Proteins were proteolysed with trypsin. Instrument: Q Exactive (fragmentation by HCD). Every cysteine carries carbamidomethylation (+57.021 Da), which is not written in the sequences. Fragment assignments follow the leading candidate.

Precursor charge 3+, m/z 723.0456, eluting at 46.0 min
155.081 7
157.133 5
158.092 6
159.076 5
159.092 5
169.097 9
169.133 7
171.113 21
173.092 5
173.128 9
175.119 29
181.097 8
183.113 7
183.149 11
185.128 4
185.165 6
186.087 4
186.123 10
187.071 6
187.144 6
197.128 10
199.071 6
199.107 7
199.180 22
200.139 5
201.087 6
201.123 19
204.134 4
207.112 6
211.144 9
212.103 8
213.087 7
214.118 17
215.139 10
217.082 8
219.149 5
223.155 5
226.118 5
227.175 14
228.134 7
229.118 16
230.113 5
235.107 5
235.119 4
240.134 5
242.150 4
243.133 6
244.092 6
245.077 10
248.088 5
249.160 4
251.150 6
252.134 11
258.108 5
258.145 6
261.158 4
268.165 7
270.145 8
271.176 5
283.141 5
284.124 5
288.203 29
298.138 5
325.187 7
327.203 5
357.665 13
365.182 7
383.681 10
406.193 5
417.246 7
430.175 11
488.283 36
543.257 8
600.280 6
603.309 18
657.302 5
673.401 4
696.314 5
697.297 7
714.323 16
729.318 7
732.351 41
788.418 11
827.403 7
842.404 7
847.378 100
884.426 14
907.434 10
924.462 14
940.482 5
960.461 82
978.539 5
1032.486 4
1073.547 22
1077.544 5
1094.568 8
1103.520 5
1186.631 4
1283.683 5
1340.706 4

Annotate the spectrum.
internal GP 155.081
y1-NH3 158.092
internal DA-CO 159.076
internal AP 169.097
b2 171.113
internal TA 173.092
y1 175.119
internal PT-H2O 181.097
internal PL-CO 183.149
internal DA 187.071
internal PT 199.107
internal LI-CO 199.180
internal LN-CO 200.139
internal AE 201.087
internal ID-CO 201.123
internal PL 211.144
internal EI-CO 215.139
internal DE-CO 217.082
internal LI 227.175
internal LN 228.134
internal ID 229.118
internal EI 243.133
internal DE 245.077
internal APT-H2O 252.134
b3 268.165
internal APT 270.145
y2-NH3 271.176
y2 288.203
y3 417.246
internal PTAC 430.175
y4 488.283
internal PTACL 543.257
b6 600.280
y5 603.309
internal PTACLN 657.302
y6 732.351
b8 827.403
y7 847.378
b9 884.426
y8 960.461
y9 1073.547
b11-NH3 1077.544
b11 1094.568
y10 1186.631
y11 1283.683
y12 1340.706

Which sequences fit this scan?
VAPTACLNGPLIIDEDAEIR - 0.85 or VAPTACNLGPLIIDEDAEIR - 0.10
The peaks leave doubt about the order of one residue pair.

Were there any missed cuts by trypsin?
There are none.